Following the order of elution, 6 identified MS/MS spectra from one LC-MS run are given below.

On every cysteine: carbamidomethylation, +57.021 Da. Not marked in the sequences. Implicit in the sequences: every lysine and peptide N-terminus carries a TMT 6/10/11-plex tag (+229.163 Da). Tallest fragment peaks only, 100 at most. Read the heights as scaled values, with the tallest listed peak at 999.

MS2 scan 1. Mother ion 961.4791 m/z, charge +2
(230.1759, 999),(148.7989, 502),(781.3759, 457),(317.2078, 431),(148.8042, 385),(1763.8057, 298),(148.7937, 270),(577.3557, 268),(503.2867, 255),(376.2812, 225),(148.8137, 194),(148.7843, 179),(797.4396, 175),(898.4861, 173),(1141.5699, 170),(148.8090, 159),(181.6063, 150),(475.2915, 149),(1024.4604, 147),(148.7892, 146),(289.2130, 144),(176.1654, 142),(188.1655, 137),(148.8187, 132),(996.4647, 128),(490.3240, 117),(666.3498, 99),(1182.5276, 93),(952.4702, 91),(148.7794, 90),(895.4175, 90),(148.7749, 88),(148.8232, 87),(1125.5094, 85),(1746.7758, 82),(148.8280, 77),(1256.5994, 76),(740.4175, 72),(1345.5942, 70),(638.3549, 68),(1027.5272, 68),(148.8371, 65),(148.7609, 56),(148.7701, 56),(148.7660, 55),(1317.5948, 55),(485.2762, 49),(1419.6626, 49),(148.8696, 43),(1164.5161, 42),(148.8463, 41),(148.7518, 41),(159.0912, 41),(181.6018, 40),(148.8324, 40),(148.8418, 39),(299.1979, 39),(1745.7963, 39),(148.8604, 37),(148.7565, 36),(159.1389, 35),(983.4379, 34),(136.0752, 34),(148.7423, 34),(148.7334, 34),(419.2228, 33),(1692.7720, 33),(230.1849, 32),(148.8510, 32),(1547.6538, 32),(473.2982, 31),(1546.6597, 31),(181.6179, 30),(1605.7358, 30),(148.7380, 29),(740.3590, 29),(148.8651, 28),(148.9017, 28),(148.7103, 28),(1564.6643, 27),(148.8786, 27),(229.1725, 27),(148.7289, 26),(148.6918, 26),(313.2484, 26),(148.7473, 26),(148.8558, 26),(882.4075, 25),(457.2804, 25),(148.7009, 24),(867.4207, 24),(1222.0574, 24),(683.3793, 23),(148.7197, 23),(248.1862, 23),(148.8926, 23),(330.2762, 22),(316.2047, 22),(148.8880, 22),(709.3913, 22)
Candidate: SWYDNETGYSNK
P(correct): 99%
Chemical formula: C80[13C]8H126N18[15N]2O28; Calculated monoisotopic mass: 1920.9260 Da; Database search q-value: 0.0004
Assigned peaks: 136.08 Imm-Y; 159.09 Imm-W; 289.21 a1; 317.21 b1; 376.28 y1; 473.30 y2-17; 475.29 a2; 485.28 b2-18; 490.32 y2; 503.29 b2; 577.36 y3; 638.35 a3; 666.35 b3; 740.42 y4; 781.38 b4; 797.44 y5; 867.42 a5; 895.42 b5; 898.49 y6; 952.47 p-18^2+; 996.46 a6; 1024.46 b6; 1027.53 y7; 1125.51 b7; 1141.57 y8; 1164.52 b8-18; 1182.53 b8; 1256.60 y9; 1317.59 a9; 1345.59 b9; 1419.66 y10; 1546.66 b11; 1547.65 b11 M+1; 1605.74 y11

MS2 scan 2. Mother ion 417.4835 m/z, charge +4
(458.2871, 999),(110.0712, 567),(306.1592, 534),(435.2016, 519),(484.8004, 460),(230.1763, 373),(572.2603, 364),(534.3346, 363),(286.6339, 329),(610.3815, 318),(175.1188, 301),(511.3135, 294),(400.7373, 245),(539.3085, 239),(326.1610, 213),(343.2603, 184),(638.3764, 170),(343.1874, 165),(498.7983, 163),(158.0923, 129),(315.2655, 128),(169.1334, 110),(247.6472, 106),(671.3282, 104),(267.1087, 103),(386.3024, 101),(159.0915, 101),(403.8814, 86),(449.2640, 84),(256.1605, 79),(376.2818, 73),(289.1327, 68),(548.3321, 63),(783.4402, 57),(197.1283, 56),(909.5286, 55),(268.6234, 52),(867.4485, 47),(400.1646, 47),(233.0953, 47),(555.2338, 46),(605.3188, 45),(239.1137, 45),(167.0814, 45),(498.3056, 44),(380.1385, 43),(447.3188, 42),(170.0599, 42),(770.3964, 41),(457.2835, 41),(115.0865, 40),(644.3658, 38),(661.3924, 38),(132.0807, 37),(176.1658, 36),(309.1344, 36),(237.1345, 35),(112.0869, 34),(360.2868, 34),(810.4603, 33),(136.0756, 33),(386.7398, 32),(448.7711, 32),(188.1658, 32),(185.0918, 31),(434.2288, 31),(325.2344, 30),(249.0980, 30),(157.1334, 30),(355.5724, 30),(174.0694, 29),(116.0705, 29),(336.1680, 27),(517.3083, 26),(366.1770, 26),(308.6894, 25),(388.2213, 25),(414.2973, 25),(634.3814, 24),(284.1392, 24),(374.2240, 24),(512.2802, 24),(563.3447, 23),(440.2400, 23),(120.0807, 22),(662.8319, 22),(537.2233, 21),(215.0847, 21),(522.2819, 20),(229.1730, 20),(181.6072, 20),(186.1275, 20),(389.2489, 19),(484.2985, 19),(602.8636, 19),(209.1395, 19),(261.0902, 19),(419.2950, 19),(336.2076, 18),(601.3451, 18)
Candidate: IDWRPVVHEMR
P(correct): 99%
Chemical formula: C72[13C]4H120N21[15N]O18S; Calculated monoisotopic mass: 1665.8976 Da; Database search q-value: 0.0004
Assigned peaks: 110.07 Imm-H; 112.09 Imm-R-17; 158.09 y1-17; 159.09 Imm-W; 169.13 internal PV-28; 175.12 y1; 197.13 internal PV; 209.14 internal VH-28; 233.10 internal EM-28; 237.13 internal VH; 239.11 internal HE-28; 249.10 internal HE-18; 261.09 internal EM; 267.11 internal HE; 286.63 y4^2+; 289.13 y2-17; 306.16 y2; 336.17 y5^2+; 343.19 internal WR; 366.18 internal VHE; 400.74 b4^2+; 403.88 y9^3+; 434.23 y7^2+; 435.20 y3; 440.24 internal WRP; 449.26 b5^2+; 498.80 b6^2+; 512.28 y8^2+; 539.31 internal WRPV; 548.33 b7^2+; 555.23 y4-17; 572.26 y4; 605.32 y9^2+; 644.37 b3; 662.83 y10^2+; 671.33 y5; 770.40 y6; 783.44 b4-17; 867.45 y7

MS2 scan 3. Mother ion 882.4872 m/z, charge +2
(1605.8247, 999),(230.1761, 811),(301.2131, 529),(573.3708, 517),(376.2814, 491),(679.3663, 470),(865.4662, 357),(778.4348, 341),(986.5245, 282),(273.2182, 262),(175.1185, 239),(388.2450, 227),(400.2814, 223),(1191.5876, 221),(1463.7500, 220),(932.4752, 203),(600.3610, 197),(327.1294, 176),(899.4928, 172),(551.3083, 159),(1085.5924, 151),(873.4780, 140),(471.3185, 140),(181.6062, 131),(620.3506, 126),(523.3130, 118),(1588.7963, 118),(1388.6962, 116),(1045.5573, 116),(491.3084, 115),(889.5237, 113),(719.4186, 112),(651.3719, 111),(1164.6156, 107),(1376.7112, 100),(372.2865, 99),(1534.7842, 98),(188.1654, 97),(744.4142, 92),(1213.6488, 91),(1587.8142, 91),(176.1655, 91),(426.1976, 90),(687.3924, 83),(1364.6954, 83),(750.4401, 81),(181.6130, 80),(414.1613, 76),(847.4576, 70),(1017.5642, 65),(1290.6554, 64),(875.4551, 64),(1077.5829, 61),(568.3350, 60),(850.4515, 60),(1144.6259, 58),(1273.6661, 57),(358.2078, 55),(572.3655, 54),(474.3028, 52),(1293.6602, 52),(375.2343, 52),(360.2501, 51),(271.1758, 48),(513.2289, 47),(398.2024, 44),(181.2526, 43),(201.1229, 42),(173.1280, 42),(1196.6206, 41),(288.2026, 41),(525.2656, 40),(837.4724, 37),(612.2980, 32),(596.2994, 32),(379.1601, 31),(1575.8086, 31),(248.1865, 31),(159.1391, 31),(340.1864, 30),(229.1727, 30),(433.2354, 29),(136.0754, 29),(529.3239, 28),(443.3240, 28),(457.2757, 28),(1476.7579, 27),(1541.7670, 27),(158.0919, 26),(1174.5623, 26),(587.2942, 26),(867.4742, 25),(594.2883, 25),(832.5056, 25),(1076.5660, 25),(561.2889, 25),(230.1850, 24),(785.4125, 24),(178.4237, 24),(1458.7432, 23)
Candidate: AVAESGMGIVEDK
P(correct): 99%
Chemical formula: C70[13C]8H132N16[15N]2O25S; Calculated monoisotopic mass: 1762.9541 Da; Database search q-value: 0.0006
Assigned peaks: 273.22 a1; 301.21 b1; 372.29 a2; 376.28 y1; 400.28 b2; 443.32 a3; 471.32 b3; 491.31 y2; 572.37 a4; 600.36 b4; 620.35 y3; 687.39 b5; 719.42 y4; 744.41 b6; 832.51 y5; 847.46 a7; 873.48 p-18^2+; 875.46 b7; 889.52 y6; 932.48 b8; 1017.56 a9; 1045.56 b9; 1077.58 y8; 1144.63 b10; 1164.62 y9; 1273.67 b11; 1293.66 y10; 1364.70 y11; 1388.70 b12; 1463.75 y12

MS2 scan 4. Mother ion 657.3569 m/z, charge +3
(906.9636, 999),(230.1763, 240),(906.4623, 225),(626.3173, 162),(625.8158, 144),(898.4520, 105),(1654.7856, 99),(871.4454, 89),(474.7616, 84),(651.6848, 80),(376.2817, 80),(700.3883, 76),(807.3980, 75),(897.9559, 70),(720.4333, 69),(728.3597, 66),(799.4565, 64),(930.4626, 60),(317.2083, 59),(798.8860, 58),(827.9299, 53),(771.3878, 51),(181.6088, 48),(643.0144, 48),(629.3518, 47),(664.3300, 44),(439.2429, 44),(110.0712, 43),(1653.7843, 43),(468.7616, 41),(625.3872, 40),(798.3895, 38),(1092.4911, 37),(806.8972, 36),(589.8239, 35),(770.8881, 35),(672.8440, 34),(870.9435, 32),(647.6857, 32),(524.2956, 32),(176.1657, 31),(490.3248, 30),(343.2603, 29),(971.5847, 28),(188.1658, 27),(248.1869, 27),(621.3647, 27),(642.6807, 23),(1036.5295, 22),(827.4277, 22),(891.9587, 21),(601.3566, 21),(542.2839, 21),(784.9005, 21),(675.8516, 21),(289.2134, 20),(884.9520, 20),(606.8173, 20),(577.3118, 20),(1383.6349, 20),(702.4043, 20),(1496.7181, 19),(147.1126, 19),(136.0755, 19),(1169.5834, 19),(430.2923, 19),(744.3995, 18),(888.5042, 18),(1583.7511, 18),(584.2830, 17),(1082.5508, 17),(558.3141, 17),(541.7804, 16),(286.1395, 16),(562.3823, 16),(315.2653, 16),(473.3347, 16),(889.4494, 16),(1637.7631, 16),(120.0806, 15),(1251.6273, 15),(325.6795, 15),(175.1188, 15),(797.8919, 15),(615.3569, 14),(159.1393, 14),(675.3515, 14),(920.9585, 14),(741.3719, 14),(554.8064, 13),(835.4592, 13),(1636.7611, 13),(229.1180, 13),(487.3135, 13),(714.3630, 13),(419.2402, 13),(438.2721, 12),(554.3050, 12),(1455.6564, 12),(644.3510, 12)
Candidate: SIGNTVSPQDVMNK + a sodium ion in place of a proton (+21.982 Da) (site open)
P(correct): 90%
Assigned peaks: 289.21 a1; 317.21 b1; 376.28 y1; 430.29 b2; 487.31 b3; 490.32 y2; 541.78 y7^2+; 542.28 y7^2+ M+1; 601.36 b4; 621.36 y3; 625.82 y9-18^2+; 626.32 y9-17^2+; 651.68 p-17^3+; 702.40 b5; 720.43 y4; 770.89 y12^2+; 771.39 y12^2+ M+1; 827.43 y13^2+; 888.50 b7; 1082.55 y7; 1169.58 y8; 1251.63 y9-17

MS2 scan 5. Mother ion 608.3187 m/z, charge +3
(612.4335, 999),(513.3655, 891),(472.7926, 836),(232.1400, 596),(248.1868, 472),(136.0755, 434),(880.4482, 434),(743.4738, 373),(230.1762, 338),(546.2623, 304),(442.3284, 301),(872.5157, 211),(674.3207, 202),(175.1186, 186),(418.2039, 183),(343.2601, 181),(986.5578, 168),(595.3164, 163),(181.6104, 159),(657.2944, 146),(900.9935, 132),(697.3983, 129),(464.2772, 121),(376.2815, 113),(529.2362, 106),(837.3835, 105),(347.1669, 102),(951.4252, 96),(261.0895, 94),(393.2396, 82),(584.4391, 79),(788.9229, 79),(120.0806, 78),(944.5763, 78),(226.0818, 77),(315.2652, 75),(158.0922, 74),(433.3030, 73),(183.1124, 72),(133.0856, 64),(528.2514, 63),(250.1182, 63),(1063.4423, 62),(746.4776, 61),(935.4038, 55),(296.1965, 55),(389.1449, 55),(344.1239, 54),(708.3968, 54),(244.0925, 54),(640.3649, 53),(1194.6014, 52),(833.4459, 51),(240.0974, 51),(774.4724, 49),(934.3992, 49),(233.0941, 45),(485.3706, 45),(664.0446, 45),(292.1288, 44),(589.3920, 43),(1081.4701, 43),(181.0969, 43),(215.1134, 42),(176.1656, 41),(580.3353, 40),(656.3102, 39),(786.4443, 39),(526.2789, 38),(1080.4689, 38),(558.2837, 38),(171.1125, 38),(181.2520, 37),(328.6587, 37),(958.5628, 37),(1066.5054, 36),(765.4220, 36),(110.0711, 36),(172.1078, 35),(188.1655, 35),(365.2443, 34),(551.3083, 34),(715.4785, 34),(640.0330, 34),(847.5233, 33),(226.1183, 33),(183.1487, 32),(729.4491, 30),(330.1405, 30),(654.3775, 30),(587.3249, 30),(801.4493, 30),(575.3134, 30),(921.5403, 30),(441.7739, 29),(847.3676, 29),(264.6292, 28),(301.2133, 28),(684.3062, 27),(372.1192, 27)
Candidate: LVAVMENYQQADGR
P(correct): 99%
Chemical formula: C75[13C]4H128N21[15N]O25S; Calculated monoisotopic mass: 1821.9246 Da; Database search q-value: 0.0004
Assigned peaks: 136.08 Imm-Y; 158.09 y1-17; 171.11 internal VA; 175.12 y1; 215.11 y2-17; 226.08 internal EN-18; 232.14 y2; 233.09 internal ME-28; 244.09 internal EN; 261.09 internal ME; 264.63 y5-18^2+; 292.13 internal YQ; 328.66 y6-18^2+; 330.14 y3-17; 347.17 y3; 418.20 y4; 528.25 y5-18; 529.24 y5-17; 546.26 y5; 612.43 b4; 656.31 y6-18; 657.29 y6-17; 674.32 y6; 743.47 b5; 837.38 y7; 872.52 b6; 934.40 y8-17; 935.40 y8-17 M+1; 951.43 y8; 958.56 a7; 986.56 b7; 1063.44 y9-17; 1080.47 y9; 1081.47 y9 M+1

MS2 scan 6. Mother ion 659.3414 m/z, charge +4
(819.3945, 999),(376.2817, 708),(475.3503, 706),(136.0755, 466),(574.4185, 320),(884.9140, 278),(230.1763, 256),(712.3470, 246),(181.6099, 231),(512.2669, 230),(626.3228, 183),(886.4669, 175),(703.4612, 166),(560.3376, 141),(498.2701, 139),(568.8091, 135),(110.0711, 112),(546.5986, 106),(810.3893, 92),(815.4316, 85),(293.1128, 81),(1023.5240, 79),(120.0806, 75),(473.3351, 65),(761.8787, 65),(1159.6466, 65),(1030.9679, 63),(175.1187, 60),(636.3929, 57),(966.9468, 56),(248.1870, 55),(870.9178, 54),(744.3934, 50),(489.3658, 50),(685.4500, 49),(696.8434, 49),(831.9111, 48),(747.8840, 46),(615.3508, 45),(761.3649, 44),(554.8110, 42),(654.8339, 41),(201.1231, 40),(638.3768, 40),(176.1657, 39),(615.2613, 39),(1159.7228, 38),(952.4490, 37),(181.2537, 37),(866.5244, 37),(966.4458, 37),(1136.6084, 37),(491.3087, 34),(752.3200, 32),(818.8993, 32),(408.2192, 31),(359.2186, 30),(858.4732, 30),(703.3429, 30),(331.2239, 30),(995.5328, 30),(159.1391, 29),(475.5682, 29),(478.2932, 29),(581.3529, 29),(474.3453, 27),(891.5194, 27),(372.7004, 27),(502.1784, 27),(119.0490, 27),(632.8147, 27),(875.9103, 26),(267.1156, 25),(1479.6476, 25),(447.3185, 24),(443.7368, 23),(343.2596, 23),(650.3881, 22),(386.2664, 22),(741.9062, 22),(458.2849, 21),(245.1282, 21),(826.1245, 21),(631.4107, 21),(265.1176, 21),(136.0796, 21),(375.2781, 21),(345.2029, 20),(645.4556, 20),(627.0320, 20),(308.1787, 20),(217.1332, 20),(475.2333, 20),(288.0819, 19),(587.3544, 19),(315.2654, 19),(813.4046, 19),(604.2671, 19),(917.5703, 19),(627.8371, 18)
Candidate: TFHEAAHLN[Deamidated]GDVDMYEVVK
P(correct): 99%
Chemical formula: C112[13C]8H182N26[15N]2O36S; Calculated monoisotopic mass: 2633.3201 Da; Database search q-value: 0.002
Assigned peaks: 110.07 Imm-H; 120.08 Imm-F; 136.08 Imm-Y; 265.12 internal YE-28; 288.08 internal N[Deamidated]GD; 293.11 internal YE; 308.18 b3^2+; 331.22 b1; 372.70 b4^2+; 376.28 y1; 408.22 b5^2+; 443.74 b6^2+; 475.23 b11^3+; 475.35 y2; 475.57 b11^3+ M+1; 478.29 b2; 512.27 b7^2+; 546.60 b13^3+; 568.81 b8^2+; 574.42 y3; 587.35 a3; 615.35 b3; 626.32 b9^2+; 654.83 b10^2+; 685.45 y4-18; 703.34 b11-18^2+; 703.46 y4; 712.35 b11^2+; 744.39 b4; 761.88 b12^2+; 810.39 b13-18^2+; 815.43 b5; 819.39 b13^2+; 858.47 a6; 866.52 y5; 875.91 b14-18^2+; 884.91 b14^2+; 886.47 b6; 966.45 b15^2+; 966.95 b15^2+ M+1; 995.53 a7; 1023.52 b7; 1030.97 b16^2+; 1136.61 b8

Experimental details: The sample is from Escherichia coli. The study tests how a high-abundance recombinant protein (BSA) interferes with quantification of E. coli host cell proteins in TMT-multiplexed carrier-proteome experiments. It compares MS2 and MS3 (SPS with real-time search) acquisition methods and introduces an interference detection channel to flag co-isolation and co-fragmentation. Sample details: strain: DH5-alpha; material: cell lysate digest; medium: LB broth. Enzyme used for proteolysis: trypsin. The measurements used Orbitrap Fusion as the mass spectrometer and HCD for fragmentation.